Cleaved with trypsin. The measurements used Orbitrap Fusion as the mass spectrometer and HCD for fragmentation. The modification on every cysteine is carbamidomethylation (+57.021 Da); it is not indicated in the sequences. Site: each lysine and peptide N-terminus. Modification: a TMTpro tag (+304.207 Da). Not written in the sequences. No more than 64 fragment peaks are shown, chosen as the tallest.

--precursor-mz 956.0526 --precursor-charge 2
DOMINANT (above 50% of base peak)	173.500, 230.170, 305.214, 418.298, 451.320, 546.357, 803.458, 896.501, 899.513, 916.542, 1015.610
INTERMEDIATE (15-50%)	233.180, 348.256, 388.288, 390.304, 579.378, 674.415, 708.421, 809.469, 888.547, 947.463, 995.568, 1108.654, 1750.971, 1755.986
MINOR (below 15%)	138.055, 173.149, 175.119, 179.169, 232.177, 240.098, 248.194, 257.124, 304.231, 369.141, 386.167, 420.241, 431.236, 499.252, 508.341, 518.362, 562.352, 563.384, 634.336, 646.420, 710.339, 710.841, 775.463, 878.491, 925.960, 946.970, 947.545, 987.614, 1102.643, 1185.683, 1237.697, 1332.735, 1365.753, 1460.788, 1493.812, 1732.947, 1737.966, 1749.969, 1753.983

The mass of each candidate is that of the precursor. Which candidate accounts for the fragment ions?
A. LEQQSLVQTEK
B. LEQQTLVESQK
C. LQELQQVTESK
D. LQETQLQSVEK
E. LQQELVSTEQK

Answer: E
Matched fragment ions of the b and y series: 8 for A, 8 for B, 8 for C, 6 for D and 19 for E.

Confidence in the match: 99%
Ions assigned: 257.124 -> int. QQ | 305.214 -> tag ion | 386.167 -> int. QQE | 390.304 -> a1 | 418.298 -> b1 | 451.320 -> y1 | 499.252 -> int. QQEL | 518.362 -> a2 | 546.357 -> b2 | 562.352 -> y2-NH3 | 579.378 -> y2 | 646.420 -> a3 | 674.415 -> b3 | 708.421 -> y3 | 775.463 -> a4 | 803.458 -> b4 | 809.469 -> y4 | 878.491 -> y5-H2O | 888.547 -> a5 | 896.501 -> y5 | 899.513 -> b5-NH3 | 916.542 -> b5 | 947.545 -> precursor-NH3++ | 987.614 -> a6 | 995.568 -> y6 | 1015.610 -> b6 | 1102.643 -> b7 | 1108.654 -> y7 | 1185.683 -> b8-H2O | 1237.697 -> y8 | 1332.735 -> b9 | 1365.753 -> y9 | 1460.788 -> b10 | 1493.812 -> y10